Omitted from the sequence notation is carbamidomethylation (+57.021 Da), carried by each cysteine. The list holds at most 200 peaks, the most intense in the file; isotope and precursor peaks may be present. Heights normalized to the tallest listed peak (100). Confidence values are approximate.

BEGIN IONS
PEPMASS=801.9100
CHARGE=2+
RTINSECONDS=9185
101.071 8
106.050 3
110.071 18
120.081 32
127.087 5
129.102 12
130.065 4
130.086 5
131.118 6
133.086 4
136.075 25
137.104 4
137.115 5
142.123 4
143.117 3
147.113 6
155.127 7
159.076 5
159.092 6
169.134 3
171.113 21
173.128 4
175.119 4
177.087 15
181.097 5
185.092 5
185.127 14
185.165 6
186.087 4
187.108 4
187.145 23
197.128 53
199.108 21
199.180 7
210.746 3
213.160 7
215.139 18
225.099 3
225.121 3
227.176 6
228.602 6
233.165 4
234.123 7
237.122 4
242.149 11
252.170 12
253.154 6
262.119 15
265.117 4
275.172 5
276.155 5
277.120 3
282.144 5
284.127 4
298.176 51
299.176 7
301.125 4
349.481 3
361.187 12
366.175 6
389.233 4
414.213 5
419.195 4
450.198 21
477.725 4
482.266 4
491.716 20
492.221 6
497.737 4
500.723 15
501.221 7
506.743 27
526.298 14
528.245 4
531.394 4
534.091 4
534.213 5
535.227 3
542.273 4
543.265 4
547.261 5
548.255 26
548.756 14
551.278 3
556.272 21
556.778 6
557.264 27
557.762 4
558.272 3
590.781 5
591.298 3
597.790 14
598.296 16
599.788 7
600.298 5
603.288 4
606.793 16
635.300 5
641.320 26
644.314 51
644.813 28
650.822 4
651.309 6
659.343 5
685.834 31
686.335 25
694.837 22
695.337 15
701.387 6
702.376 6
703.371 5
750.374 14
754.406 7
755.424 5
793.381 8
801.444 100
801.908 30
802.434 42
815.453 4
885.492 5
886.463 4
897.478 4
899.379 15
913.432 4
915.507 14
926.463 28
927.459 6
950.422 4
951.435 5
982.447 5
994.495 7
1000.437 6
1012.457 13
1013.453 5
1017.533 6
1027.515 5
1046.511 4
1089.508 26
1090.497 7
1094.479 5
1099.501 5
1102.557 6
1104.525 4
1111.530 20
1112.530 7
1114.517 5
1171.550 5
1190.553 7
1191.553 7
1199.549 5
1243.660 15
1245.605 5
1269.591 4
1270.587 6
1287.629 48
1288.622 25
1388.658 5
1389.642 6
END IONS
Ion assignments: 177.087 = y2, 276.155 = y3, 389.233 = y4, 526.298 = y5, 641.320 = y6, 754.406 = y7, 926.463 = y9, 1089.508 = y10, 1190.553 = y11, 1287.629 = y12, 644.314 = y12^2, 1388.658 = y13, 694.837 = y13^2, 215.139 = b2, 159.076 = y2-H2O, 1269.591 = y12-H2O, 1270.587 = y12-NH3, 635.300 = y12-H2O^2, 685.834 = y13-H2O^2, 197.128 = b2-H2O, 298.176 = b3-H2O, 659.343 = b6-H2O, 187.145 = a2, 793.381 = precursor-NH3^2, 801.908 = precursor^2, 171.113 = TP-CO internal, 181.097 = TP-H2O internal, 185.165 = LV-CO internal, 187.108 = VS internal, 199.108 = TP internal, 213.160 = LV internal, 237.122 = TY-CO internal, 265.117 = TY internal, 366.175 = LN[+0.9840]H internal, 419.195 = PTYG internal, 110.071 = Imm-H, 136.075 = Imm-Y, 299.176 = b3-H2O 13C, 644.813 = y12^2 13C, 686.335 = y13-H2O^2 13C, 695.337 = y13^2 13C, 927.459 = y9 13C, 1191.553 = y11 13C, 1288.622 = y12 13C
Proposed peptide: LTTPTYGDLN[+0.9840]HLVSA (0.90)
Monoisotopic mass: 1601.7937 Da; Mass error: +7.3 ppm; Explained intensity: 43%; Order not fixed by the main ion series: L1-T2, G7-D8, S14-A15

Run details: Origin (species): Homo sapiens. Fragmentation | HCD.